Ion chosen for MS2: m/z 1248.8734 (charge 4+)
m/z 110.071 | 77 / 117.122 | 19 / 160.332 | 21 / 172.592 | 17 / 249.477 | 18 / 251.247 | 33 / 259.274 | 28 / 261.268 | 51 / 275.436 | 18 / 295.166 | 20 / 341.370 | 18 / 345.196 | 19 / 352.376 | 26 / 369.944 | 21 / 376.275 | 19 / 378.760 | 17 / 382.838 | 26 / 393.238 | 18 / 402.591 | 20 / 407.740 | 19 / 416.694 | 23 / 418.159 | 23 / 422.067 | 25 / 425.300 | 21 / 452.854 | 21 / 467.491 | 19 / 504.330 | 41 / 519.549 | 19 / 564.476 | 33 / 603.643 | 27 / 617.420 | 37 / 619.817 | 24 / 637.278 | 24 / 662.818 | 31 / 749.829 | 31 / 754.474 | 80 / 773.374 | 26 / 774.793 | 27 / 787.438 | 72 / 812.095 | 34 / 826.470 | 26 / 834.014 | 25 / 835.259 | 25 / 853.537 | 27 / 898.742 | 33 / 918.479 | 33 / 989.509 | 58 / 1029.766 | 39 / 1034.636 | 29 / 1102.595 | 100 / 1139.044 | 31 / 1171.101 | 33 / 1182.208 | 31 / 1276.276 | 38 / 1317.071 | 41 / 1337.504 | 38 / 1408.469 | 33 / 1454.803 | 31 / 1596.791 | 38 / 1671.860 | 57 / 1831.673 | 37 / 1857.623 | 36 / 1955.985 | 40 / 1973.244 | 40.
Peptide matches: {"(+229.16)-DSILEMALHVNDHDEMIIHADAEHLELGC(+57.02)ASNSEIVHLQK(+229.16)": 0.90}
PTMs: a TMT 6/10/11-plex tag on the N-terminus, carbamidomethylation on C29 and a TMT 6/10/11-plex tag on K40 | Formula: C208[13C]8H345N57[15N]2O70S3 | Theoretical neutral mass: 4991.4621 Da | Explained intensity: 32% | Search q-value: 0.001 | Measured neutral mass: 4991.464 Da
Peak labels: y1 376.275, y2 504.330, y3 617.420, y4 754.474, y5 853.537, y11 1454.803, y13 1671.860, b1 345.196, b5 787.438, b6 918.479, b7 989.509, b8 1102.595, imm H 110.071

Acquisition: Sample species: Mytilus galloprovincialis. The sample: run type: fraction series; material: gills; mixed conditions: control, solvent control (acetone) and TDCPP 10 µg/L at 7 and 28 days; extract: high pH reversed-phase peptide fraction; fraction: fraction 8. The digest was prepared with trypsin. Note that the instrument was LTQ Orbitrap Elite.